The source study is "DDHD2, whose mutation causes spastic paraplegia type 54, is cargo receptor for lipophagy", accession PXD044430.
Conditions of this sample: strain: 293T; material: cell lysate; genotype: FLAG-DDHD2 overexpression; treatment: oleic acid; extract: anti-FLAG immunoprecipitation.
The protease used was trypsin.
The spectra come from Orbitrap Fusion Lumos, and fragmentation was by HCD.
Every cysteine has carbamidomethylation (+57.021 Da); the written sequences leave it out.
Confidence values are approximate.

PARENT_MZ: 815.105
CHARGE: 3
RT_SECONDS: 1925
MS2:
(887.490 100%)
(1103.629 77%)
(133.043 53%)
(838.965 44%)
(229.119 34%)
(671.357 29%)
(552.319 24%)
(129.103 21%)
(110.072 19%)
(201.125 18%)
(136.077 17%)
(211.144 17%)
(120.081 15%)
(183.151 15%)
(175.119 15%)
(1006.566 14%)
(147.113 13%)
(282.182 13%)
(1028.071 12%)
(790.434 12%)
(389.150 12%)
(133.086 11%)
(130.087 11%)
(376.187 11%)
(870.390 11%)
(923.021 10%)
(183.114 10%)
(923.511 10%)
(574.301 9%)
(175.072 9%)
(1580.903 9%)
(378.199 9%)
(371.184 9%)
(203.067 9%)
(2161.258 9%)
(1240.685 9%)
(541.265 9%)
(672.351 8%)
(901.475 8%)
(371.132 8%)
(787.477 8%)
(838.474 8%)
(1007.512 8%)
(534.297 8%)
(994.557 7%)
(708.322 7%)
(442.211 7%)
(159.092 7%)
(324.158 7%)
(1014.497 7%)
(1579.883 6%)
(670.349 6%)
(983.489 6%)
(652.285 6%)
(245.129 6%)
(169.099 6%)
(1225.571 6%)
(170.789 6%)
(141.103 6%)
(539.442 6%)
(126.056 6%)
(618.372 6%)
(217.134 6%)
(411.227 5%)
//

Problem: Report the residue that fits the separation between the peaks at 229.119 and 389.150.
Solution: That is a gap of 160.031, so it matches cysteine (C) with carbamidomethylation (residue mass 160.031).

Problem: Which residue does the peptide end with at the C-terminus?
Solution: R, that is, arginine.

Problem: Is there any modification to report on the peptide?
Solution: No, none to report.

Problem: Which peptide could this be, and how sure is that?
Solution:
- EVCPLAPPPELHPPAPAPSTIPR (prob. 99%)

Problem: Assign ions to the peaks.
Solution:
- y1 +R, 175.12
- y8, 838.47
- y10 +PA, 1006.57
- y11 +P, 1103.63
- y11^2, 552.32
- y12 +H, 1240.69
- y15 +PEL, 1579.88
- y15^2, 790.43
- y16^2 +P, 838.97
- y17^2 +P, 887.49
- y18^2 +A, 923.02
- y20^2 +PL, 1028.07
- b2 +EV, 229.12
- b3 +C, 389.15
- y8-NH3^2, 411.23
- b3-H2O, 371.13
- a2, 201.13
- AP-CO internal, 141.10
- AP internal, 169.10
- PL-CO internal, 183.15
- PL internal, 211.14
- PLA internal, 282.18
- PPE internal, 324.16
- CPLA internal, 442.21
- PPPEL internal, 534.30
- PPELH internal, 574.30
- PPPELH internal, 671.36
- imm H, 110.07
- imm C(cam), 133.04